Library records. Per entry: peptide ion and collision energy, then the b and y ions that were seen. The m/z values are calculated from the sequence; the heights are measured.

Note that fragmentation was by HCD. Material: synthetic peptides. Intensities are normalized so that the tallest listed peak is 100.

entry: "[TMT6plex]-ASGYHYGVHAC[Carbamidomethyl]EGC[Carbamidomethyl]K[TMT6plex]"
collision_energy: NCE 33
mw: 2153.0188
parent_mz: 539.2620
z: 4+
mzs: [268.657, 373.195, 376.276, 401.203, 424.882, 441.704, 445.261, 454.727, 477.223, 478.226, 483.238, 516.241, 521.240, 532.772, 536.306, 540.247, 545.752, 593.328, 601.301, 608.324, 623.797, 636.820, 705.329, 722.370, 745.383, 773.858, 781.356, 809.867, 882.401, 953.438, 1064.536]
intensities: [8, 44, 69, 38, 17, 19, 8, 15, 8, 46, 19, 20, 40, 47, 52, 30, 21, 100, 72, 29, 32, 38, 49, 51, 9, 14, 9, 7, 19, 9, 9]
label: ["y2++", "b5++", "y1", "b9+++", "b10+++", "y5++", "b3", "b6++", "y6++", "b11+++", "b7++", "y11+++", "b12+++", "b8++", "y2", "b13+++", "y7++", "y3", "b9++", "b4", "y9++", "b10++", "y10++", "y4", "b5", "y11++", "b12++", "b13++", "y5", "y6", "b8"]

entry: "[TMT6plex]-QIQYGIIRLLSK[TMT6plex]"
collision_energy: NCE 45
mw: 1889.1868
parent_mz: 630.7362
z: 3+
mzs: [358.229, 376.276, 463.308, 471.313, 479.834, 564.887, 576.392, 599.371, 601.366, 646.419, 689.476, 710.448, 757.966, 762.435, 766.990, 819.456, 845.577, 932.540, 958.661, 1045.624, 1128.767, 1291.830, 1419.889, 1532.973]
intensities: [100, 38, 67, 51, 3, 6, 47, 73, 11, 7, 36, 8, 2, 26, 25, 89, 2, 33, 2, 13, 7, 8, 4, 4]
label: ["b1", "y1", "y2", "b2", "y6++", "y8++", "y3", "b3", "b8++", "y9++", "y4", "y10++", "b11++", "b4", "y11++", "b5", "y5", "b6", "y6", "b7", "y8", "y9", "y10", "y11"]

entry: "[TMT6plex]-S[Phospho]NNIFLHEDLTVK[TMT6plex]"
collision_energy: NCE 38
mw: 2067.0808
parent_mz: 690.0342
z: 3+
mzs: [376.276, 397.169, 475.344, 511.211, 535.806, 568.279, 576.392, 592.348, 625.254, 632.800, 665.882, 689.476, 738.339, 746.855, 804.503, 885.407, 933.545, 998.491, 1070.604, 1183.688]
intensities: [100, 10, 63, 3, 37, 13, 90, 5, 36, 16, 4, 77, 54, 5, 70, 51, 62, 37, 16, 4]
label: ["y1", "b1", "y2", "b2", "y7++", "b7++", "y3", "y8++", "b3", "b8++", "y9++", "y4", "b4", "b10++", "y5", "b5", "y6", "b6", "y7", "y8"]

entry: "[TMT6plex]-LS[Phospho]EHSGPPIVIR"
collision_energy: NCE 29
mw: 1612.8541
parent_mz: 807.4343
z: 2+
mzs: [175.119, 288.203, 343.254, 387.271, 509.234, 510.253, 597.408, 614.302, 639.295, 663.836, 694.461, 720.378, 751.482, 776.354, 838.515, 975.573, 1104.616, 1439.750]
intensities: [100, 19, 93, 25, 9, 22, 5, 21, 16, 31, 50, 9, 80, 19, 74, 80, 45, 12]
label: ["y1", "y2", "b1", "y3", "b7++", "b2", "y5", "b9++", "b3", "b10++", "y6", "b11++", "y7", "b4", "y8", "y9", "y10", "b11"]